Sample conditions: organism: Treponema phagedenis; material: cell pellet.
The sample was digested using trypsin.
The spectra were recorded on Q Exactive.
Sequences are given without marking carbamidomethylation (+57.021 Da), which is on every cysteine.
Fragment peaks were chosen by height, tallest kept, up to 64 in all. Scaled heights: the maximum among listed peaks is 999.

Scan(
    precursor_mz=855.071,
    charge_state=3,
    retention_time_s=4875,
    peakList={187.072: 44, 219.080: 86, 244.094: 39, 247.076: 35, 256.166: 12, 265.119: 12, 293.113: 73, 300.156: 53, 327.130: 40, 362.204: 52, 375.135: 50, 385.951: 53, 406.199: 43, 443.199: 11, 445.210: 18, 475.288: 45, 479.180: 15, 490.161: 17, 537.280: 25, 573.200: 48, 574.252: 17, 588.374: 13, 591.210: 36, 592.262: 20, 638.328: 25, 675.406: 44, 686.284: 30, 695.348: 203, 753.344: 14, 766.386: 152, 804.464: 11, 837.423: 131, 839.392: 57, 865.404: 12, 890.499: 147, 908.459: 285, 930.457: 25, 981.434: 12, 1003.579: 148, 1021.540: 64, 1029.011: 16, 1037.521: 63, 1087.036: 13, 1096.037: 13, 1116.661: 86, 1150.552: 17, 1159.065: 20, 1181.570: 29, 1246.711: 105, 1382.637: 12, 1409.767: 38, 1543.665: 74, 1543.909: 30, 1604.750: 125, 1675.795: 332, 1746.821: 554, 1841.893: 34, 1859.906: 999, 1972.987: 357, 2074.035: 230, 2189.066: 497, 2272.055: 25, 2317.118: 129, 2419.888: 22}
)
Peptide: unidentified
Observed mass: 2562.191 Da